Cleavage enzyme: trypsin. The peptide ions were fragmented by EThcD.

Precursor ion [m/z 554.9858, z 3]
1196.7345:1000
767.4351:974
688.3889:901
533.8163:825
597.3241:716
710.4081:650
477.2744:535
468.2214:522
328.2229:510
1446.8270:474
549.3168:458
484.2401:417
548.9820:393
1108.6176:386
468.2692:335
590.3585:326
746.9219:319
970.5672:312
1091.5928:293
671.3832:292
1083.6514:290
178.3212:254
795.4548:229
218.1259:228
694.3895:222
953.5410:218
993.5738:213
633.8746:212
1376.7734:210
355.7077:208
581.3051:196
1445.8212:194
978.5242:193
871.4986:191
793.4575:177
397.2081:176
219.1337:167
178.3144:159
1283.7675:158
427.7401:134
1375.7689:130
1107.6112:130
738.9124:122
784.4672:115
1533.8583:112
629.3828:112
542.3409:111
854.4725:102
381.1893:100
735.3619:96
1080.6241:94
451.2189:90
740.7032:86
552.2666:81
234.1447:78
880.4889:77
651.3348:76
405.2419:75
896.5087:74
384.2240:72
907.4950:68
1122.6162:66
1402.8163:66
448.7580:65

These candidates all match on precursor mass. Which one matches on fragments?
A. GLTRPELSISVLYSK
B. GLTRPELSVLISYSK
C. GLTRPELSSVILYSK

B; GLTRPELSVLISYSK. Matched b, y, c and z ions per candidate: 28 for A, 42 for B and 28 for C.

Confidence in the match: 0.99
Peak annotations: 218.1259 z2; 219.1337 z2+H; 234.1447 y2; 355.7077 y6++; 381.1893 z3; 384.2240 b7++; 397.2081 y3; 405.2419 y7++; 427.7401 b8++; 448.7580 y8++; 451.2189 int ISYS; 468.2214 z4; 468.2692 b9-H2O++; 477.2744 b9++; 484.2401 y4; 533.8163 b10++; 542.3409 c5; 548.9820 parent-H2O+++; 549.3168 parent-H2O+++ 13C; 581.3051 z5; 590.3585 b11++; 597.3241 y5; 633.8746 b12++; 671.3832 c6; 688.3889 z12++; 694.3895 z6; 710.4081 y6; 738.9124 z13++; 746.9219 y13++; 767.4351 b7; 784.4672 c7; 793.4575 z7; 795.4548 z14++; 854.4725 b8; 871.4986 c8; 880.4889 z8; 896.5087 y8; 953.5410 b9; 970.5672 c9; 993.5738 z9; 1083.6514 c10; 1122.6162 z10; 1196.7345 c11; 1283.7675 c12; 1375.7689 z12; 1376.7734 z12+H; 1445.8212 c13-H; 1446.8270 c13; 1533.8583 c14